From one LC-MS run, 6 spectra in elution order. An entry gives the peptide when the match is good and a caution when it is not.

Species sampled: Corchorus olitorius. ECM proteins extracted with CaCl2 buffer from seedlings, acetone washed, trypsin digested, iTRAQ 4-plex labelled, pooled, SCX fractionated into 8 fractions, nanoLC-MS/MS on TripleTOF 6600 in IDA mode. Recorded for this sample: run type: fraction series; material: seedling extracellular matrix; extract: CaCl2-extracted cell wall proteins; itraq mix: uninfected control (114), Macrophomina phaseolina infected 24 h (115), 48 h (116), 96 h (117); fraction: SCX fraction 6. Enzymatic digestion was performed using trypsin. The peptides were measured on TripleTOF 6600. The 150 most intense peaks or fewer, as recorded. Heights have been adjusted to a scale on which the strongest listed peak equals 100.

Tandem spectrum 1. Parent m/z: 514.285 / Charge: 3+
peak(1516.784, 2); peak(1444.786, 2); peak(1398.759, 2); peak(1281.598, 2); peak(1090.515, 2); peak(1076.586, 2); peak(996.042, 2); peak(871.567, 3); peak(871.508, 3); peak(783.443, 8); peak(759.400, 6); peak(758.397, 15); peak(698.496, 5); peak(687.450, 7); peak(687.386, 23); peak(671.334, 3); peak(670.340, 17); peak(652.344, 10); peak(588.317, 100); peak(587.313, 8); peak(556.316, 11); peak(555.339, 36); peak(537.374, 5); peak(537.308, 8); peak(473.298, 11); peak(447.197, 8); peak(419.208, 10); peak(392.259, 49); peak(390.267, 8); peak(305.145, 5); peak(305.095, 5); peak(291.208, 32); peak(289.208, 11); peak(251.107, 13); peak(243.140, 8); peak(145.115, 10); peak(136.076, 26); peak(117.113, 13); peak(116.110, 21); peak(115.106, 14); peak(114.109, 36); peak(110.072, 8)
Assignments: 588.32 b5+, 392.26 y2+, 555.34 y3+, 114.11 tag reporter, 291.21 y1+, 136.08 Y immonium, 687.39 b6+, 116.11 tag reporter, 670.34 y4+, 758.40 b7+, 115.11 tag reporter, 117.11 tag reporter, 473.30 b4+, 652.34 y4-H2O+, 783.44 y5+, 537.31 y3-H2O+, 759.40 b7+ iso1, 671.33 y4+ iso1, 871.51 b8+
Hits: {"(itraq4)-SLGADVAIDYTK(itraq4)": "very strong"}
Molecular formula: C63[13C]6H113N15[15N]2O22; Theoretical neutral mass: 1539.8388 Da; Intensity explained: 76%; Bond coverage: 8 of 11; Protein: Alcohol dehydrogenase superfamily, zinc-type (COLO4_28957, A0A1R3HHG3)

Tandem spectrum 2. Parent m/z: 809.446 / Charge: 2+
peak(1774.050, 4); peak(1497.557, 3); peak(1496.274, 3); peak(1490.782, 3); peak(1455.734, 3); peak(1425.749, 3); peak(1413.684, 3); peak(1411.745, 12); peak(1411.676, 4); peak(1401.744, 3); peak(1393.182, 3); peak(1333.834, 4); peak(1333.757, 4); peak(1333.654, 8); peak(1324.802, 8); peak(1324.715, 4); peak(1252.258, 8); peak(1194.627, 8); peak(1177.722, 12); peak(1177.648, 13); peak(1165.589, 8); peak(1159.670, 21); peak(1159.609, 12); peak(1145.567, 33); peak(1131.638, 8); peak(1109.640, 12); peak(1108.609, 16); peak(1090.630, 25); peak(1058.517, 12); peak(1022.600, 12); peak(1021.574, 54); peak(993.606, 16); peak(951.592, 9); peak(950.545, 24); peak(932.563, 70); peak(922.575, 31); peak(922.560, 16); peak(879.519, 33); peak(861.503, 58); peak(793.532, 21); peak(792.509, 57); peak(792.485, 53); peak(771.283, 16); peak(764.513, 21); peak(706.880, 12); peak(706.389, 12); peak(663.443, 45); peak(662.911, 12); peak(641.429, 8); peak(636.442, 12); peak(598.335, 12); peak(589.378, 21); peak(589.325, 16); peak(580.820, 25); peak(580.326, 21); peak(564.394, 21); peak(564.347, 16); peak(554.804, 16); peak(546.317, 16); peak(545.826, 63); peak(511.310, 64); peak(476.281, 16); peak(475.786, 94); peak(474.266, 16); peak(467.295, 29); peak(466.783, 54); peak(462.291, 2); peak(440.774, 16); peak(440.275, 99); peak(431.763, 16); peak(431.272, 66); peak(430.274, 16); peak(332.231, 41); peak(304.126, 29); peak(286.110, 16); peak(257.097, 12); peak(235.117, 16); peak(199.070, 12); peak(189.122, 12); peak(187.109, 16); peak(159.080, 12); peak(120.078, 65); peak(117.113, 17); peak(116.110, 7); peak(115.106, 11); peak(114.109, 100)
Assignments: 114.11 tag reporter, 475.79 b6++, 932.56 b6-H2O+, 120.08 F immonium, 511.31 b7++, 545.83 b8-H2O++, 861.50 b5-H2O+, 466.78 b6-H2O++, 1021.57 b7+, 792.49 b4+, 663.44 b3+, 879.52 b5+, 1090.63 b8-H2O+, 950.55 b6+, 564.39 b2+, 117.11 tag reporter, 589.33 b9-H2O++, 187.11 int(SV), 476.28 b6++ iso1, 546.32 b8-NH3++, 554.80 b8++, 922.56 a6+, 993.61 a7+, 1108.61 b8+, 1177.65 b9-H2O+, 189.12 y2+, 598.34 b9++, 706.39 b11-H2O++, 706.88 b11-NH3++, 1411.75 b11-H2O+, 115.11 tag reporter, 116.11 tag reporter, 1324.72 b10-H2O+
Hits: {"(itraq4)-K(itraq4)FVESAASSFSVA": "very strong"}
Molecular formula: C68[13C]6H116N16[15N]2O22; Theoretical neutral mass: 1616.8654 Da; Intensity explained: 55%; Bond coverage: 9 of 12; Protein: 23 kDa subunit of oxygen evolving system of photosystem II (COLO4_29888, A0A1R3HCQ1)

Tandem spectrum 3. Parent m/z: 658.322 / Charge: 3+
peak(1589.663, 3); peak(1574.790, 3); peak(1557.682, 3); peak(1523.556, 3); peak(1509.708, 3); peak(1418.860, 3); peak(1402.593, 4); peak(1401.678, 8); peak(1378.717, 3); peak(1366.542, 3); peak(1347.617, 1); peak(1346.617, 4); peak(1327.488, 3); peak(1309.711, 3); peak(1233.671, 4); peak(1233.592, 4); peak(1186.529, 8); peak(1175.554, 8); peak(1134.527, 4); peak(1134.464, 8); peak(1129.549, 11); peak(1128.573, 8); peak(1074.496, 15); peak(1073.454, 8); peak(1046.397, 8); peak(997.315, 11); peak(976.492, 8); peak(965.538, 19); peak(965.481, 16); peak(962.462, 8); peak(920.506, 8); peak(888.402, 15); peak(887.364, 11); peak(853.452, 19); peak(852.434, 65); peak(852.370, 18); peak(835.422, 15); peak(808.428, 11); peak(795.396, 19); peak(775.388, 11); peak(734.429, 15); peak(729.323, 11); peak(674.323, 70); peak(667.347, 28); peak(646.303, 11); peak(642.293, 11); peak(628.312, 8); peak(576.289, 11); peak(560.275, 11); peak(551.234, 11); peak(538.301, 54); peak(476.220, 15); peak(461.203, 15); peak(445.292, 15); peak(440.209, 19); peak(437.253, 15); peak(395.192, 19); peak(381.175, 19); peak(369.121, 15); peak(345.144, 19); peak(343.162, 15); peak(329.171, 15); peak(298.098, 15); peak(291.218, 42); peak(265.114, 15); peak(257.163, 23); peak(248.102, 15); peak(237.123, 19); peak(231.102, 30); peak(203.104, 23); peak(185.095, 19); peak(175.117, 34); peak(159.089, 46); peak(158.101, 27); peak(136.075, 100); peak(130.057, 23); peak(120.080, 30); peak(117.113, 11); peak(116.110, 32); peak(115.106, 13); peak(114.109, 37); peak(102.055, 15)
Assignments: 136.08 Y immonium, 674.32 b5+, 114.11 tag reporter, 175.12 y1+, 116.11 tag reporter, 120.08 F immonium, 395.19 y3+, 329.17 b2-H2O+, 461.20 b3+, 888.40 y7+, 115.11 tag reporter, 560.28 b4+, 117.11 tag reporter, 1073.45 y9+, 1186.53 y10+, 1346.62 b11+, 1347.62 b11+ iso1
Hits: {"(itraq4)-SDNVNIIGQNFMTGYR": "very strong"}
Molecular formula: C82[13C]3H133N24[15N]O27S; Theoretical neutral mass: 1971.9594 Da; Intensity explained: 31%; Bond coverage: 9 of 15; Protein: Peptidase A1 (COLO4_22484, A0A1R3ILF1)

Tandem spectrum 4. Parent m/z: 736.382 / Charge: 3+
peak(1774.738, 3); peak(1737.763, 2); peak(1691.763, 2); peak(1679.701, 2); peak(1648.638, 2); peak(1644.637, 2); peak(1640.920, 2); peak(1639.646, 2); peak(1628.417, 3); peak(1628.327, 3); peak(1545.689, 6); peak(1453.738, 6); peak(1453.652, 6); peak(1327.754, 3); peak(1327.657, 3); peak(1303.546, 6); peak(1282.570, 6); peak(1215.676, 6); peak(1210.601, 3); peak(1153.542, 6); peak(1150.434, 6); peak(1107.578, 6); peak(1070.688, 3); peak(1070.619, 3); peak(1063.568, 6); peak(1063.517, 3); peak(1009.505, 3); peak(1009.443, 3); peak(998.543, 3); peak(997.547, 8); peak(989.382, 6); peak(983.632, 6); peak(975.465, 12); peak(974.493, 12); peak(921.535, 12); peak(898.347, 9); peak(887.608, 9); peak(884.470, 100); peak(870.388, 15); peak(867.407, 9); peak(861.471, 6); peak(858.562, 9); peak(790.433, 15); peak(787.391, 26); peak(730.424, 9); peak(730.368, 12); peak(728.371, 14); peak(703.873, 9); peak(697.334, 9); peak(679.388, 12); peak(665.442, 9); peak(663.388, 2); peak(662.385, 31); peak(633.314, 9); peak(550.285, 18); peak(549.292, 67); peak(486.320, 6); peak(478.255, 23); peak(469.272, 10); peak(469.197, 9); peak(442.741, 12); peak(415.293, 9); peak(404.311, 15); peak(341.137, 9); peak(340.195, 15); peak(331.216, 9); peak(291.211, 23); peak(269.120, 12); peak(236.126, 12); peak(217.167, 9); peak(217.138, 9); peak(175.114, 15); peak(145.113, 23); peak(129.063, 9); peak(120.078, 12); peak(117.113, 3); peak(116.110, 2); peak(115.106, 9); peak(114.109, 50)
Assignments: 884.47 b6+, 114.11 tag reporter, 787.39 y12++, 291.21 y1+, 730.37 precursor-H2O+++, 120.08 F immonium, 442.74 b6++, 975.47 y15++, 469.27 b3-H2O+, 115.11 tag reporter, 867.41 b6-NH3+, 997.55 b7+, 1153.54 y8+, 1453.74 b11+, 117.11 tag reporter, 1210.60 y9+, 998.54 b7+ iso1, 116.11 tag reporter
Hits: {"(itraq4)-LQTM(ox)HLLGFHDNFTTK(itraq4)": "weak"}

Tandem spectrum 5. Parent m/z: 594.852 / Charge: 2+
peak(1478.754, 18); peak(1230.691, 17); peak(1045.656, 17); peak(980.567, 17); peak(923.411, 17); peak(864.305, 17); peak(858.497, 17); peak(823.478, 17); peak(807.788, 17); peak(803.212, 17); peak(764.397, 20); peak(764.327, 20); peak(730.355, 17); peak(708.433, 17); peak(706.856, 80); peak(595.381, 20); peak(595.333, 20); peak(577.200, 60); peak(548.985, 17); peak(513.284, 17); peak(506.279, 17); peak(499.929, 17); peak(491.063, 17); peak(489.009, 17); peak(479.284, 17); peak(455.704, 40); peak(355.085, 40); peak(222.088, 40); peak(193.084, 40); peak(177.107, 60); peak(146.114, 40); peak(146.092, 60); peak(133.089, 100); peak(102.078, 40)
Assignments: none
Hits: no peptide assigned

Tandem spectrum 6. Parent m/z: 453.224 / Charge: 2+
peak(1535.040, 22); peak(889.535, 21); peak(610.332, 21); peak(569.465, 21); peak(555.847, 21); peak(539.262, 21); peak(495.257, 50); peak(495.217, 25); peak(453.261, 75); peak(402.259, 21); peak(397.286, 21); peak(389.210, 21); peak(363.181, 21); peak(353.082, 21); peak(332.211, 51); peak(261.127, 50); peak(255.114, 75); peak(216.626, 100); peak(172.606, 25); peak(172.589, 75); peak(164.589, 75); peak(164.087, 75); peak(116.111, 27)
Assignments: none
Hits: unassigned